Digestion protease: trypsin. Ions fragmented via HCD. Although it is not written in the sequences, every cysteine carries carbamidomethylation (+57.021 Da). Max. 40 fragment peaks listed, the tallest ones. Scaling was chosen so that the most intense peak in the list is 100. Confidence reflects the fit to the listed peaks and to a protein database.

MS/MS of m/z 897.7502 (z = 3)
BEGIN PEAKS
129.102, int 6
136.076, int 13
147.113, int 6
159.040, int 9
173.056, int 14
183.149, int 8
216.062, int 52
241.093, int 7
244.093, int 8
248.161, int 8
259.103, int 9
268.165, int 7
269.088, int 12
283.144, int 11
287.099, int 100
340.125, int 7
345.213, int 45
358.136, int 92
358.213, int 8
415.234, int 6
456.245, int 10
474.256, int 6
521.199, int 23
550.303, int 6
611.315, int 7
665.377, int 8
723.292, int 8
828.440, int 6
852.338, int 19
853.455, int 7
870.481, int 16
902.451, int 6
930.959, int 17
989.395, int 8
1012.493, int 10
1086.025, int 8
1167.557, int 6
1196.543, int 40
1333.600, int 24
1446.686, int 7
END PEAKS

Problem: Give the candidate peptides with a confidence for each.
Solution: [Carbamyl]-DGAAYFYGPIFIHPEETEHEPTK
Confidence: very high
Alternatives: none found

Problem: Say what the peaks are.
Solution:
- y1, 147.113
- y2, 248.161
- y3, 345.213
- y4, 474.256
- y5, 611.315
- y10, 1196.543
- y11, 1333.600
- y12, 1446.686
- y15²⁺, 902.451
- y16²⁺, 930.959
- y17²⁺, 1012.493
- y18²⁺, 1086.025
- y19²⁺, 1167.557
- b1, 159.040
- b2, 216.062
- b3, 287.099
- b4, 358.136
- b5, 521.199
- y1-H2O, 129.102
- y4-H2O, 456.245
- b3-H2O, 269.088
- b4-H2O, 340.125
- a3, 259.103
- int GPI, 268.165
- int PIF, 358.213
- int GPIF, 415.234
- int PEETEH, 723.292
- immonium Y, 136.076

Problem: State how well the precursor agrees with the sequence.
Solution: m/z (calc) = 897.7502; error = 0.0 ppm.

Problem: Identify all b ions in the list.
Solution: b1, b2, b3, b4 and b5.

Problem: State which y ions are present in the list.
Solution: y1, y2, y3, y4, y5, y10, y11, y12, y15, y16, y17, y18 and y19.

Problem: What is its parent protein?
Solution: Protein polybromo-1 (PBRM1, Q86U86), residues 1186 to 1208.